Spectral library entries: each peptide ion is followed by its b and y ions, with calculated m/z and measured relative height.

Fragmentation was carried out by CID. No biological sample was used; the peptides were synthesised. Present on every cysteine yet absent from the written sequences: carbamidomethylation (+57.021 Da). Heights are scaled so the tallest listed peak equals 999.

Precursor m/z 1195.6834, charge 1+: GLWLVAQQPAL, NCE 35
357.192;20 (b(3))
428.250;29 (y(4))
470.276;88 (b(4))
556.309;43 (y(5))
569.345;202 (b(5))
627.346;50 (y(6))
640.382;197 (b(6))
726.414;66 (y(7))
768.440;231 (b(7))
839.499;23 (y(8))
896.499;999 (b(8))
993.552;34 (b(9))
1025.578;22 (y(9))
1064.589;147 (b(10))

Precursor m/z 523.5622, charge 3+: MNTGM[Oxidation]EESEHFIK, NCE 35
147.113;2 (y(1))
204.136;2 (y(3)^2+)
246.091;125 (b(2))
260.197;12 (y(2))
272.666;16 (y(4)^2+)
337.187;5 (y(5)^2+)
347.138;28 (b(3))
380.703;41 (y(6)^2+)
404.160;8 (b(4))
407.265;22 (y(3))
445.224;34 (y(7)^2+)
509.746;25 (y(8)^2+)
544.324;22 (y(4))
551.195;8 (b(5))
581.711;5 (b(10)^2+)
583.263;35 (y(9)^2+)
611.774;152 (y(10)^2+)
655.245;23 (b(11)^2+)
662.298;999 (y(11)^2+)
673.367;15 (y(5))
680.238;17 (b(6))
711.787;274 (b(12)^2+)
719.319;931 (y(12)^2+)
760.399;38 (y(6))
809.280;10 (b(7))
889.441;14 (y(7))
896.312;1 (b(8))
1018.484;7 (y(8))
1025.355;2 (b(9))
1162.414;1 (b(10))
1165.519;1 (y(9))
1222.541;2 (y(10))

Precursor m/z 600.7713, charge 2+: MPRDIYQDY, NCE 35
182.081;56 (y(1))
229.101;5 (b(2))
297.108;296 (y(2))
307.160;1 (b(5)^2+)
385.202;29 (b(3))
388.692;14 (b(6)^2+)
425.167;91 (y(3))
452.721;65 (b(7)^2+)
486.725;8 (y(7)^2+)
500.229;62 (b(4))
510.234;999 (b(8)^2+)
535.251;73 (y(8)^2+)
588.230;89 (y(4))
613.313;231 (b(5))
701.314;11 (y(5))
776.376;406 (b(6))
816.341;9 (y(6))
904.435;606 (b(7))
972.442;18 (y(7))
1019.461;149 (b(8))
1069.495;52 (y(8))

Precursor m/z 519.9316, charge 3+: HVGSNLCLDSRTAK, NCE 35
147.113;1 (y(1))
147.582;1 (b(3)^2+)
218.150;5 (y(2))
237.135;113 (b(2))
238.153;11 (y(4)^2+)
248.119;1 (b(5)^2+)
281.669;87 (y(5)^2+)
294.156;3 (b(3))
304.661;36 (b(6)^2+)
319.198;5 (y(3))
339.182;40 (y(6)^2+)
381.188;5 (b(4))
384.677;15 (b(7)^2+)
395.725;31 (y(7)^2+)
441.219;7 (b(8)^2+)
475.740;69 (y(8)^2+)
495.231;79 (b(5))
498.732;9 (b(9)^2+)
532.282;10 (y(9)^2+)
542.248;2 (b(10)^2+)
562.331;59 (y(5))
589.303;8 (y(10)^2+)
608.315;85 (b(6))
620.299;20 (b(11)^2+)
632.819;11 (y(11)^2+)
661.330;999 (y(12)^2+)
670.822;36 (b(12)^2+)
677.358;140 (y(6))
706.341;150 (b(13)^2+)
710.864;426 (y(13)^2+)
768.346;52 (b(7))
790.442;92 (y(7))
881.430;8 (b(8))
950.472;31 (y(8))
996.457;37 (b(9))
1063.556;1 (y(9))
1083.489;1 (b(10))
1177.599;4 (y(10))